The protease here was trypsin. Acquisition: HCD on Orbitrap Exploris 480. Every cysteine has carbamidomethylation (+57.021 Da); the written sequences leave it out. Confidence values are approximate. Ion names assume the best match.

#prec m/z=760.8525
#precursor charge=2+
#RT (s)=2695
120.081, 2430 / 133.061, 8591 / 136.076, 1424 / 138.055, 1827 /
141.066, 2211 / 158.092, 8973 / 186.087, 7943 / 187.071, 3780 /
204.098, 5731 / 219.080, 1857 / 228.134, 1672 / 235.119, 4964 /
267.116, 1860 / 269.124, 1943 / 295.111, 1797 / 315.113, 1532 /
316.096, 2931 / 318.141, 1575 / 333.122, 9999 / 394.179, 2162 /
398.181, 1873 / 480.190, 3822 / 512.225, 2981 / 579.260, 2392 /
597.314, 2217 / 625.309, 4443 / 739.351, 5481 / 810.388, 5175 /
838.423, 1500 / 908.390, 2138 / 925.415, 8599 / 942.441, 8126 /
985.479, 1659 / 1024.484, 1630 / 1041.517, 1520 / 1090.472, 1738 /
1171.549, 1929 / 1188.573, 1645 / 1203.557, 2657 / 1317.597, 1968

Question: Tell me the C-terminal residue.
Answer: N, asparagine.

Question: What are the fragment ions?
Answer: y1 at 133.061, y2 at 204.098, y3 at 318.141, y8 at 942.441, y9 at 1041.517, y10 at 1188.573, b2 at 186.087, b3 at 333.122, b4 at 480.190, b5 at 579.260, b9 at 1090.472, b10 at 1203.557, b11 at 1317.597, y2-17 at 187.071, y8-17 at 925.415, y9-17 at 1024.484, y10-17 at 1171.549, b3-64 at 269.124, b3-18 at 315.113, b3-17 at 316.096, b7-18^2+ at 398.181, a2 at 158.092, internal AM(+15.99) at 219.080, internal NL at 228.134, internal PH at 235.119, internal M(+15.99)F-28 at 267.116, internal M(+15.99)F at 295.111, internal M(+15.99)FV at 394.179, internal PHYN at 512.225, internal PHYNL at 625.309, internal PHYNLN at 739.351, F immonium at 120.081, Y immonium at 136.076

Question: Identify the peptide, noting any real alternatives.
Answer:
* NAM(+15.99)FVPHYNLNAN: confident, 99%

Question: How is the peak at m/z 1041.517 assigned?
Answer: m/z 1041.517 is y9: the last 9 residues (VPHYNLNAN), charge 1+.

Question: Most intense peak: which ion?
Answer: m/z 333.122 is due to b3, that is, the first 3 residues (NAM), charge 1+.

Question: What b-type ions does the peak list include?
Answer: b2, b3, b4, b5, b9, b10 and b11.